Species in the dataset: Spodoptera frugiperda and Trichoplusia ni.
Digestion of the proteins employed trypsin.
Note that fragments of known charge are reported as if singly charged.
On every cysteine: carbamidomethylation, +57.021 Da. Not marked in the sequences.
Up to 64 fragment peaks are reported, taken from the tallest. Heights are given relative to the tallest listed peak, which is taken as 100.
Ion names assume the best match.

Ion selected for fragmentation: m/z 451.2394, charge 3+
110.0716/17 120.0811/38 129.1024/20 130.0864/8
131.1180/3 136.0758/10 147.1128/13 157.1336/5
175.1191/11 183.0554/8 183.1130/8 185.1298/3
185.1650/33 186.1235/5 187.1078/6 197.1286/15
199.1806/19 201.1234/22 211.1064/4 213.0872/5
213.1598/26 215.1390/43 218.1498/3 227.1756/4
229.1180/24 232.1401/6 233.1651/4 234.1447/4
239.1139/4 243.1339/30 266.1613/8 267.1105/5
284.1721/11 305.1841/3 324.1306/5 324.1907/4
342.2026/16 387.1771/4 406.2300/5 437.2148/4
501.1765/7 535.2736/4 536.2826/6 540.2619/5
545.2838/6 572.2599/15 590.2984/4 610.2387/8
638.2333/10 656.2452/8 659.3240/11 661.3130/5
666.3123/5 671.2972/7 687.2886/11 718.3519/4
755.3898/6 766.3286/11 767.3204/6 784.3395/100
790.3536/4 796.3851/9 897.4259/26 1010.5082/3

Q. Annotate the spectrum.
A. 147.1128 y1 +K, 284.1721 y2 +H, 572.2599 y4 +CQ, 687.2886 y5 +D, 784.3395 y6 +P, 897.4259 y7 +L, 1010.5082 y8 +I, 243.1339 b2 +IE, 342.2026 b3 +V, 129.1024 y1-H2O, 130.0864 y1-NH3, 266.1613 y2-H2O, 766.3286 y6-H2O, 767.3204 y6-NH3, 324.1907 b3-H2O, 215.1390 a2, 185.1650 VI-CO internal, 199.1806 IL-CO internal, 201.1234 EV-CO internal, 211.1064 EV-H2O internal, 213.0872 PD internal, 213.1598 VI internal, 227.1756 IL internal, 229.1180 EV internal, 501.1765 PDCQ internal, 638.2333 PDCQH internal, 110.0716 imm(H)

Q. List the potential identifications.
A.
1) IEVILPDCQHK (confidence 99%)

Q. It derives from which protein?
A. NFX1-type zinc finger-containing protein 1 isoform X1 (LOC118268862, A0A9R0EJV6, Spodoptera frugiperda), residues 1328 to 1338.

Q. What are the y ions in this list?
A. y1, y2, y4, y5, y6, y7 and y8.

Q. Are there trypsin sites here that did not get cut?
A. No missed sites.

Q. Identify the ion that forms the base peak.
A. m/z 784.3395 = y6; the last 6 residues (PDCQHK), charge 1+.